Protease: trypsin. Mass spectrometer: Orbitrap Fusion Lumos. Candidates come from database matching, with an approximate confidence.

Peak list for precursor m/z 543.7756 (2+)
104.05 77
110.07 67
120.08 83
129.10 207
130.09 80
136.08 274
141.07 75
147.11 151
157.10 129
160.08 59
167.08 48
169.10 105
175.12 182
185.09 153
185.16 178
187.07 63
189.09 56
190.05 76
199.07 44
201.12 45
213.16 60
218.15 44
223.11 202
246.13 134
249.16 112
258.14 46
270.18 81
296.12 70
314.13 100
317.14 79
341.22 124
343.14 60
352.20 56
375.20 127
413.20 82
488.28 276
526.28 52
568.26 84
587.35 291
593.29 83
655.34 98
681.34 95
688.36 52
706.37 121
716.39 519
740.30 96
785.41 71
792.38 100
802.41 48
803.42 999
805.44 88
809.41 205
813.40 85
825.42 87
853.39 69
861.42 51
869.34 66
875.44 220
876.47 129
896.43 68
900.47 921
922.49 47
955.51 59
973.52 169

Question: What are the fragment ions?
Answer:
- 175.12: y1
- 187.07: b2
- 296.12: PSE-H2O internal
- 314.13: PSE internal
- 375.20: y3
- 413.20: PSEV internal
- 488.28: y4
- 587.35: y5
- 716.39: y6
- 785.41: y7-H2O
- 803.42: y7
- 900.47: y8

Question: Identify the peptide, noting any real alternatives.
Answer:
  ADPSEVLAER	confident, 99%

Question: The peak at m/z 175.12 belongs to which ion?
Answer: Ion y1 is the peak at m/z 175.12: the last residue (R), charge 1+.